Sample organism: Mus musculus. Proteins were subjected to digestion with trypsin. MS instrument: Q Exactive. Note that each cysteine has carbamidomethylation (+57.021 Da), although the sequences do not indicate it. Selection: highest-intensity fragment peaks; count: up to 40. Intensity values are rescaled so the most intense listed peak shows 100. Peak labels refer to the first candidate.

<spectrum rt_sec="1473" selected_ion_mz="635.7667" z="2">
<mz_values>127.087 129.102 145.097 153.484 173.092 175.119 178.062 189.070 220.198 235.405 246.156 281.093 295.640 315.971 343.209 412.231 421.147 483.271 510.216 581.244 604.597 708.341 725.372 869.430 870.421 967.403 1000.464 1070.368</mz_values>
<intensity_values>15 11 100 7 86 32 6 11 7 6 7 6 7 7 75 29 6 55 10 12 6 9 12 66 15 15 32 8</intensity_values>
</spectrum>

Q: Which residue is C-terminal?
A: Arginine, symbol R.

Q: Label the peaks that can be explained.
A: 145.10 -> a2, 173.09 -> b2, 175.12 -> y1, 189.07 -> internal MG, 246.16 -> y2, 343.21 -> y3, 412.23 -> y4-H3PO4, 483.27 -> y5-H3PO4, 581.24 -> y5, 725.37 -> y7-H3PO4, 869.43 -> y9-H3PO4, 967.40 -> y9, 1000.46 -> y10-H3PO4

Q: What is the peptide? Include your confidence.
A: TAMGSNQAS(+79.97)PAR 0.99